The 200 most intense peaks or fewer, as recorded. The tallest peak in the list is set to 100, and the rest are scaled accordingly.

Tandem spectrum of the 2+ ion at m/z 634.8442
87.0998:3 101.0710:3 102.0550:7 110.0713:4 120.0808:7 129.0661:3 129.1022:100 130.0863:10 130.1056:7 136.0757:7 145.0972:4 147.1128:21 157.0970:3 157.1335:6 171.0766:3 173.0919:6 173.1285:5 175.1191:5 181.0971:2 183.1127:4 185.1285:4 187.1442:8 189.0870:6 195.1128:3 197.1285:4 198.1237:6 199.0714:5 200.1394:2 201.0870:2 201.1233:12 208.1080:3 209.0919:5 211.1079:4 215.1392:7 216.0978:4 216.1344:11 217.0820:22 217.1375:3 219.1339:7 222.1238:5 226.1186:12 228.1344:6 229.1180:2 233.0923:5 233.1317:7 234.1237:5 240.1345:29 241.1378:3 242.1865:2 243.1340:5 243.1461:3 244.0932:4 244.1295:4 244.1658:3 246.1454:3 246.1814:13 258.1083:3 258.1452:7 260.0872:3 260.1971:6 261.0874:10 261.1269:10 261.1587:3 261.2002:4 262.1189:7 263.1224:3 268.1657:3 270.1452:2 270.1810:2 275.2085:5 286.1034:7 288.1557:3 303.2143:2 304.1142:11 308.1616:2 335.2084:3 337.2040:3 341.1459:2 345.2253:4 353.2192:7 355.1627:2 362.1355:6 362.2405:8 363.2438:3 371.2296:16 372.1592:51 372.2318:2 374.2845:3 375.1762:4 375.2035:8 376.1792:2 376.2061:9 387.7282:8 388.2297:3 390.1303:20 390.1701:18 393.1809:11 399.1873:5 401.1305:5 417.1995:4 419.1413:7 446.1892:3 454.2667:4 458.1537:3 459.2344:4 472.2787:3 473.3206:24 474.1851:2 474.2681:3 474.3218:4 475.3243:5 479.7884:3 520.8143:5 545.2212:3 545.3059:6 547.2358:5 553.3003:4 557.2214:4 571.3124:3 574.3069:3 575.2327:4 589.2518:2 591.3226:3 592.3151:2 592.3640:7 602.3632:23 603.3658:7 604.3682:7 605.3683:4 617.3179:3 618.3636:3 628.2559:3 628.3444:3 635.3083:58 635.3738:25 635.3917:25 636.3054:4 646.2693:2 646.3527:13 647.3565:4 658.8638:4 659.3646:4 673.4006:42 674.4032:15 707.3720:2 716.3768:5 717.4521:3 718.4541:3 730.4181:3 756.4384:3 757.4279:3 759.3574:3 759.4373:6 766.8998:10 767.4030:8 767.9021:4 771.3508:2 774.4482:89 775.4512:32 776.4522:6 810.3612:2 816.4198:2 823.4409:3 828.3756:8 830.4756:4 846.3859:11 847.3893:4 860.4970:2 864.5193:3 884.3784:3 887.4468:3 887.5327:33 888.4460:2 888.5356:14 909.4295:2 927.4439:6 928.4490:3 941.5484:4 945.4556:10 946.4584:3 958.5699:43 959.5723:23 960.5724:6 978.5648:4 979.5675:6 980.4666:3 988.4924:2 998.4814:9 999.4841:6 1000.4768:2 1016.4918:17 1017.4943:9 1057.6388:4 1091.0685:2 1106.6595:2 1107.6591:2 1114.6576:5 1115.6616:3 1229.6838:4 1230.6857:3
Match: no reliable match

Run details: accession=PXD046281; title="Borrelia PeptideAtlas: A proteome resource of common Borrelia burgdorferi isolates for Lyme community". The sample is from Borreliella burgdorferi. Sample conditions: run type: fraction series; strain: B31-5A4; extract: total proteome, high pH reversed-phase fractionation; fraction: fraction 5.